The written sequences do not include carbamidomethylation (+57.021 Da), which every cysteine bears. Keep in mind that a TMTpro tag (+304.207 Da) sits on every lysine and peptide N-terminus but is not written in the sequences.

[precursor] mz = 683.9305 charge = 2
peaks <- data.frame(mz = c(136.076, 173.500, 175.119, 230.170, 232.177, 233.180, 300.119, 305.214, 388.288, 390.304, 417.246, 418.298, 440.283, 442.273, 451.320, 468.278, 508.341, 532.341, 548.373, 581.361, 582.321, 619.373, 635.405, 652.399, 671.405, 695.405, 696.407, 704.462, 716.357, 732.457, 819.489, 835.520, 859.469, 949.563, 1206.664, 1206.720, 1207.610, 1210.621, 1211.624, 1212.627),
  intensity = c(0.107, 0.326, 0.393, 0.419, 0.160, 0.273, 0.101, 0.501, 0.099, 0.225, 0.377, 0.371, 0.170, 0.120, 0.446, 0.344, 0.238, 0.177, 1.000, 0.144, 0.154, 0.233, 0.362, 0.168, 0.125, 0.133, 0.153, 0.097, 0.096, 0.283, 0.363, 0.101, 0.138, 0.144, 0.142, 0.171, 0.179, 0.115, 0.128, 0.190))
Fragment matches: 305.214 -> tag ion, 390.304 -> a1, 418.298 -> b1, 451.320 -> y1, 532.341 -> b2, 548.373 -> y2, 619.373 -> b3, 635.405 -> y3, 704.462 -> a4, 732.457 -> b4, 819.489 -> b5, 835.520 -> y5, 949.563 -> y6
Candidate sequences:
  INSLSPK [99%]
Modified residues: only the fixed ones; Chemical formula: C49[13C]14H109N11[15N]4O17; Monoisotopic mass: 1365.8477 Da; Mass error: -0.9 ppm; Bonds covered: 6 of 6; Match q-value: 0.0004; Species: Rattus norvegicus; Residues the ladder does not order: none

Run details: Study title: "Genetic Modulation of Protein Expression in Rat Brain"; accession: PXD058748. Derived from Rattus norvegicus. The proteins had been digested by trypsin. Fragmentation: HCD; instrument: Orbitrap Fusion.